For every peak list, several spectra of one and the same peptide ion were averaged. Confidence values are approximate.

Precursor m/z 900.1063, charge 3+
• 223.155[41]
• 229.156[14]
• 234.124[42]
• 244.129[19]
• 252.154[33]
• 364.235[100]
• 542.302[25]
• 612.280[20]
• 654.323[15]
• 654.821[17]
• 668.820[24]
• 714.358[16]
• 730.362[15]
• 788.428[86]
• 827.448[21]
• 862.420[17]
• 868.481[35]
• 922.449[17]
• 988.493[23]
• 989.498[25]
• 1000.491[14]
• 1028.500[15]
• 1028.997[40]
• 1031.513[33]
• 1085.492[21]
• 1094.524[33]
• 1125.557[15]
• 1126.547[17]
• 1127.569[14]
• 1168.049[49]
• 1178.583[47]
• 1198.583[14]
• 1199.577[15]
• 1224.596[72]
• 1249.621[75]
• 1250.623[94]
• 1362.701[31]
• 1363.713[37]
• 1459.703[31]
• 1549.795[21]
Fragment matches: 788.428: y8, 1031.513: y10, 1178.583: y11, 1249.621: y12, 1362.701: y13, 922.449: y18++, 1000.491: y20++, 1028.997: y21++, 1094.524: y22++, 1168.049: y23++, 1224.596: y24++, 862.420: y25+++, 364.235: b3, 1199.577: b12, 668.820: b13++, 1085.492: y22-H2O++, 223.155: a2, 1250.623: y12 isotope, 1363.713: y13 isotope
Match: IHLFMGGVGN(deam)DGHIAFNEPASSLASR [90%]
PTMs: deamidation on N10 | Monoisotopic mass: 2697.2969 Da | Share of listed intensity explained: 65% | Protein: Glucosamine-6-phosphate deaminase (nagB, P0A759) | Residues: 131-156 | Residues the ladder does not order: G7-V8, G9-G12, N17-E18, P19-R26

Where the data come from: organism=Escherichia coli. The spectra were recorded with HCD fragmentation.